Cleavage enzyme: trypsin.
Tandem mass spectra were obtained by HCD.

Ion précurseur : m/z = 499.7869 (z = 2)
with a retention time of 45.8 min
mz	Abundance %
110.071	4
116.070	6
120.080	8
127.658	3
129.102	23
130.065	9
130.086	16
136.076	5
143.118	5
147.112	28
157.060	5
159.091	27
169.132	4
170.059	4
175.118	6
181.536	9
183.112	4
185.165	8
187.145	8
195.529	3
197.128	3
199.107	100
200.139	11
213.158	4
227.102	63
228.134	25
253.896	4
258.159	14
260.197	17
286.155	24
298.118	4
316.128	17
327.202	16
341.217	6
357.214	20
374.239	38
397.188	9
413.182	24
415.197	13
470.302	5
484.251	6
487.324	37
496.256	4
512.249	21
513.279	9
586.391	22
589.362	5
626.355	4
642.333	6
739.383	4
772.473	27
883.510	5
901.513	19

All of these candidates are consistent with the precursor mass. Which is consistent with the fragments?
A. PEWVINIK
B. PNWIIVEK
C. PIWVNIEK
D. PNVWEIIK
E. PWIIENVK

A, sequence PEWVINIK. Matches (b and y ions) = 11 for A, 2 for B, 2 for C, 4 for D and 2 for E.

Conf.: very high
Peaks accounted for:
y1-H2O	129.102
y1-NH3	130.086
y1	147.112
imm. W	159.091
internal VI-CO	185.165
a2	199.107
internal IN-CO	200.139
internal VI	213.158
b2	227.102
internal IN	228.134
internal WV-CO	258.159
y2	260.197
internal WV	286.155
internal EW-H2O	298.118
internal EW	316.128
internal VIN	327.202
internal INI	341.217
y3-NH3	357.214
y3	374.239
internal EWV-H2O	397.188
b3	413.182
internal EWV	415.197
y4	487.324
b4	512.249
internal WVIN	513.279
y5	586.391
b6	739.383
y6	772.473
y7-H2O	883.510
y7	901.513